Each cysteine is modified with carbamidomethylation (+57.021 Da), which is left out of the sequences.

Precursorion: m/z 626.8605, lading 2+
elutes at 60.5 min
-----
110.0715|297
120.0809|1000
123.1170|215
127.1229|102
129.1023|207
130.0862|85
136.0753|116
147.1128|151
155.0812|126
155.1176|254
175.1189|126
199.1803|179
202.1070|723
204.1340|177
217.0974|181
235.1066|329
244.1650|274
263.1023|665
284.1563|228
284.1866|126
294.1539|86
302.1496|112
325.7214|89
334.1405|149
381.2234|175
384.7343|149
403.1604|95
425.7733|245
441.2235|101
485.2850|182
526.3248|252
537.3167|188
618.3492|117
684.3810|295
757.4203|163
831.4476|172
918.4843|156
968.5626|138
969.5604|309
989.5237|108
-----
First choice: [Delta:H(2)C(2)]-KEPALLELEGK
ID confidence: 0.30
What each peak is: y9 969.56 | b1 155.12 | y1-18 129.10 | y9^2 485.29 | y2 204.13 | y1 147.11 | prec-17^2 618.35 | a1 127.12 | y1-17 130.09

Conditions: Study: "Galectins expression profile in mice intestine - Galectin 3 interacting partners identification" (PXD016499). This one is from Mus musculus. Sample details: strain: C57BL/6; material: jejunum enterocytes. Proteins were subjected to digestion with trypsin. The peptide ions were fragmented by HCD.